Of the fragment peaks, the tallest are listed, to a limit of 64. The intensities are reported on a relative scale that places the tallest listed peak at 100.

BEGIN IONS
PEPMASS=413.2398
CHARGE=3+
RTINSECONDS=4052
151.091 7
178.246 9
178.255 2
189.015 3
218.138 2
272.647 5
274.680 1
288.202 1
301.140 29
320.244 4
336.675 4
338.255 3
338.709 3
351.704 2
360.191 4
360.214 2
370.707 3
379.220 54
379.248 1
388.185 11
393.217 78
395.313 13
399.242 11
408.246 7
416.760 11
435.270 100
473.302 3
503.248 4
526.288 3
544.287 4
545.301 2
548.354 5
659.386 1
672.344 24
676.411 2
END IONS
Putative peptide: EYLRQIFRL (firm, 99%)
Theoretical neutral mass: 1236.6979 Da | Share of listed intensity explained: 63% | Cleavages seen: 6 of 8 | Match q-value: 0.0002 | Organism: Homo sapiens | Neutral mass: 1236.698 Da | Stretches of unproven order: E1-Y2, R8-L9
Annotated peaks:
218.14: y3++
272.65: b4-H2O++
274.68: y4++
288.20: y2
336.68: b5-H2O++
338.71: y5++
388.19: b3-H2O
393.22: b6-H2O++
408.25: y6-NH3++
416.76: y6++
435.27: y3
473.30: y7++
544.29: b4-H2O
548.35: y4
659.39: y5-NH3
672.34: b5-H2O
676.41: y5

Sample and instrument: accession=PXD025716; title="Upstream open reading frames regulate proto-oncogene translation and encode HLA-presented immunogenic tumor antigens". Species: Homo sapiens. Sample conditions: material: CD34-enriched hematopoietic progenitor cells from mobilized blood; clinical group: benign (no hematological malignancy); extract: HLA class I peptides (W6/32 immunoaffinity); method: nano-LC-MS/MS, Orbitrap Fusion Lumos, CID, positive. Protease treatment was omitted before the peptides were measured. Fragmentation by CID.